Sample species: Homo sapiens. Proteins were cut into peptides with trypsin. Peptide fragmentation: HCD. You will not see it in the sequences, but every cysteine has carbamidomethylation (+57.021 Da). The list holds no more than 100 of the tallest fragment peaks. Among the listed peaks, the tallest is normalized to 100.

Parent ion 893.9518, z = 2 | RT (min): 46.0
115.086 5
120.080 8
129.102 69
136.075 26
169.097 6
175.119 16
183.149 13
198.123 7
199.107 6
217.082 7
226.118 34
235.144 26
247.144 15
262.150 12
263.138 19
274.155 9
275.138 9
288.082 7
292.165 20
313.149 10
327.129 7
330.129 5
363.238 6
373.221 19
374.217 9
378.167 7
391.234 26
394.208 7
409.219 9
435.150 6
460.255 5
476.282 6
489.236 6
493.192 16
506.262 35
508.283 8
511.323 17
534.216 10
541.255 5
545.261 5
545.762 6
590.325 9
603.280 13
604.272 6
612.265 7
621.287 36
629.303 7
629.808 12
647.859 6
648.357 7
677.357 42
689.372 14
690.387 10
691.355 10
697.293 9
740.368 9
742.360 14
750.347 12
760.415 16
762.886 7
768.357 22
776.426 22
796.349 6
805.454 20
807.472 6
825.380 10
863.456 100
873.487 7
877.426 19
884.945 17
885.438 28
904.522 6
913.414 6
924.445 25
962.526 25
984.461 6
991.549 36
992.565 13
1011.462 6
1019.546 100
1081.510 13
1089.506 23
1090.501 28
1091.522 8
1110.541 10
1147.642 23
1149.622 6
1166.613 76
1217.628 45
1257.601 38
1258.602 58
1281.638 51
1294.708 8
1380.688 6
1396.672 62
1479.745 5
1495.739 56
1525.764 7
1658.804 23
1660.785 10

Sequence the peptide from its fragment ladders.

The precursor has m/z 893.9518 and charge 2+, which gives a neutral mass of 1785.889 Da.

y series, C-terminal end first, starting from the mass of water plus a proton (19.018):
y1 175.119: +156.101 = R
y2 262.150: +87.031 = S
y4 476.282: +214.132 = a gap consistent with L/I + T
y5 590.325: +114.043 = N
y6 677.357: +87.032 = S
y7 776.426: +99.069 = V
y8 863.456: +87.030 = S
y9 962.526: +99.070 = V
y10 1019.546: +57.020 = G
y11 1166.613: +147.067 = F
y12 1281.638: +115.025 = D
y13 1396.672: +115.034 = D
y14 1495.739: +99.067 = V
y15 1658.804: +163.065 = Y
From the last y ion up to MH+: 128.09 = K

From a start of one proton (1.007), the b ions read from the N-terminal end:
b2 292.165: +291.158 = a gap consistent with K + Y
b3 391.234: +99.069 = V
b4 506.262: +115.028 = D
b5 621.287: +115.025 = D
b6 768.357: +147.070 = F
b7 825.380: +57.023 = G
b8 924.445: +99.065 = V
b? 1110.541: +186.096 = a gap consistent with W, or S + V
b? 1525.764: +415.223 = a gap, not read here
What remains between the final b ion and the whole peptide (MH+, less water)? 243.12 = a gap consistent with D + K, or R + S

Combined: KYVDDFGVSVSN{214.132}SR. These steps give only the mass of each gap.

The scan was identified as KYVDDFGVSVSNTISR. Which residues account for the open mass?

214.132: TI, 214.132 by calculation
Whole peptide: calculated 1785.890 Da, measured 1785.889.

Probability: 0.99
Peak assignments: {"120.080": "immonium F", "136.075": "immonium Y", "175.119": "y1", "235.144": "int. YV-CO", "262.150": "y2", "263.138": "int. YV", "274.155": "b2-H2O", "275.138": "b2-NH3", "292.165": "b2", "330.129": "int. VDD", "363.238": "a3", "373.221": "b3-H2O", "378.167": "int. YVD", "391.234": "b3", "435.150": "int. DDFG", "476.282": "y4", "489.236": "b4-NH3", "493.192": "int. YVDD", "506.262": "b4", "590.325": "y5", "603.280": "b5-H2O", "621.287": "b5", "677.357": "y6", "750.347": "b6-H2O", "768.357": "b6", "776.426": "y7", "825.380": "b7", "863.456": "y8", "884.945": "p-H2O++", "885.438": "p-NH3++", "924.445": "b8", "962.526": "y9", "1019.546": "y10", "1110.541": "b10", "1166.613": "y11", "1281.638": "y12", "1396.672": "y13", "1495.739": "y14", "1525.764": "b14", "1658.804": "y15"}